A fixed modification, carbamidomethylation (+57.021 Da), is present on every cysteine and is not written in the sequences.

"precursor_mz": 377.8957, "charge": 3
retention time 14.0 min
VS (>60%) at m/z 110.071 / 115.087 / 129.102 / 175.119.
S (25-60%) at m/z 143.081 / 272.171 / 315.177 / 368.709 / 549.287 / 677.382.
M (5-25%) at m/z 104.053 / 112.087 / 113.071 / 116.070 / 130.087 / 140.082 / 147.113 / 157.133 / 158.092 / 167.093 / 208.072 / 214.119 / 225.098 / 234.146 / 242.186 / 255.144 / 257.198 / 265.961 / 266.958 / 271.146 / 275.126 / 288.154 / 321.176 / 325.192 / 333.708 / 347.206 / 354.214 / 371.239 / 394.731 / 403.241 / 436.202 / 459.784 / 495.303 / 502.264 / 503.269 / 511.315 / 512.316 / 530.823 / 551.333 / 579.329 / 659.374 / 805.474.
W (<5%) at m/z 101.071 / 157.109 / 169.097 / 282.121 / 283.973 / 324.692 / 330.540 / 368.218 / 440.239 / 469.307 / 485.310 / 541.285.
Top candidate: AAAIKKLDSSK, 99%
Theoretical neutral mass: 1130.6659 Da
Mass error: -0.6 ppm
Explained intensity: 45%
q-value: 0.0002
Precursor neutral mass: 1130.665 Da
Annotated peaks: 129.102 is y1-18, 115.087 is a2, 677.382 is y6, 143.081 is b2, 549.287 is y5, 805.474 is y7, 495.303 is y9^2+, 321.176 is y3, 403.241 is y7^2+, 147.113 is y1, 354.214 is y10^3+, 436.202 is y4, 530.823 is y10^2+, 130.087 is y1-17, 459.784 is y8^2+, 659.374 is y6-18, 214.119 is b3, 394.731 is y7-17^2+, 234.146 is y2, 330.540 is y9^3+, 485.310 is internal KKLD

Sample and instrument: Proteolytic enzyme: trypsin. The measurements used Q Exactive HF as the mass spectrometer and HCD for fragmentation.